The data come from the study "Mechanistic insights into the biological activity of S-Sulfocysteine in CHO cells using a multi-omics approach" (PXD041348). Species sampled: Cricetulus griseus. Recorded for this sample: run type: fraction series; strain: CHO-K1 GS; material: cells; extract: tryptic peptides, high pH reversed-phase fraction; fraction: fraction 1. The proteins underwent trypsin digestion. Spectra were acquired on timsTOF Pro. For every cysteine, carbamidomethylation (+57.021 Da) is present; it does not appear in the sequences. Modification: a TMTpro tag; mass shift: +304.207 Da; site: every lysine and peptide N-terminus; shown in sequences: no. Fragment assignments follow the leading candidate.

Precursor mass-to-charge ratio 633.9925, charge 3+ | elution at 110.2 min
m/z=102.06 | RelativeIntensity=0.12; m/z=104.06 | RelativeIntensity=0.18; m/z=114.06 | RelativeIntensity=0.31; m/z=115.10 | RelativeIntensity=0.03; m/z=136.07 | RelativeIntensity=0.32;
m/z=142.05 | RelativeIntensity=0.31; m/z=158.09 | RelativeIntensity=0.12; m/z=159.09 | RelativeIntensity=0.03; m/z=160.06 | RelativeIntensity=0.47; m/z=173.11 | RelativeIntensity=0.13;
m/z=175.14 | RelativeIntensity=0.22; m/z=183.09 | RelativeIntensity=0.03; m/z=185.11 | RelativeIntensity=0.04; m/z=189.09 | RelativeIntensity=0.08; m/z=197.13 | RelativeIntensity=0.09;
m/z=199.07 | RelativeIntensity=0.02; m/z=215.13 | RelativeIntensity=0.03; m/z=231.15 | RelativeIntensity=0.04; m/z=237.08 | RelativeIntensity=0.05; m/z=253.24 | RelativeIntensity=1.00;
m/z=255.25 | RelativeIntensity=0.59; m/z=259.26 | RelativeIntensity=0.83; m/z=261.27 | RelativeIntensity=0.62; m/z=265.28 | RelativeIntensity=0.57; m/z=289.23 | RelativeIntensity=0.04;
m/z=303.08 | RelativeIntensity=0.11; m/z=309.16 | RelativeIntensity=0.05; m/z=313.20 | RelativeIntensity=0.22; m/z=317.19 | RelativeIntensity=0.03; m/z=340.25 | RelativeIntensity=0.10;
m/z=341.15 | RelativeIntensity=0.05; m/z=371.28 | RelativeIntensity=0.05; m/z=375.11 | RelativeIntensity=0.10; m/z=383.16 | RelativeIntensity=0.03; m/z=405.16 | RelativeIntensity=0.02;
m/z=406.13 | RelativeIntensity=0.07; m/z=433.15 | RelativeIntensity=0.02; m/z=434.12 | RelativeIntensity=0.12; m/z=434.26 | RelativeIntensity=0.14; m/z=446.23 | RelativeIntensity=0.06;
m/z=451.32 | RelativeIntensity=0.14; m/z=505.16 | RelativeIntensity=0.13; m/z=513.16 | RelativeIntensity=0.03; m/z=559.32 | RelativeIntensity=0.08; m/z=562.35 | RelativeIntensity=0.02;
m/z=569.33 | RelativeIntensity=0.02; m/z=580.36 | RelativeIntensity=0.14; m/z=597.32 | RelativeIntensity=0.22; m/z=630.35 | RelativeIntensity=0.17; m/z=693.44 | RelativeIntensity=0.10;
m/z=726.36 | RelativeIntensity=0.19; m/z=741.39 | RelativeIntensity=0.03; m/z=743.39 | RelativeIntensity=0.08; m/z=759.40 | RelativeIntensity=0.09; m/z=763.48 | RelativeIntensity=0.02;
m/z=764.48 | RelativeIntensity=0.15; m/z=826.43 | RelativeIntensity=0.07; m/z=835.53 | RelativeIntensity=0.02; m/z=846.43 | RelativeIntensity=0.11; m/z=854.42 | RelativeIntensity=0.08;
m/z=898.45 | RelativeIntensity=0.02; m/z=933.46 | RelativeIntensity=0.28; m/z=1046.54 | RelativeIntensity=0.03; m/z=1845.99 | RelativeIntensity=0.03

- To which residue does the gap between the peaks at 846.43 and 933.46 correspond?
  A gap of 87.03 fits serine (S), residue mass 87.03.

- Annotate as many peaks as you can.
  102.06 → imm. E
136.07 → imm. Y
158.09 → y1-NH3
317.19 → y3
434.26 → b1
446.23 → y4
559.32 → y5
569.33 → a2
597.32 → b2
630.35 → y6
726.36 → b3
741.39 → y7-H2O
759.40 → y7
826.43 → a4
846.43 → y8
854.42 → b4
933.46 → y9
1046.54 → y10

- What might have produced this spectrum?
  EYEQLSSEALEAAR [secure]

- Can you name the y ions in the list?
  y3, y4, y5, y6, y7, y8, y9 and y10.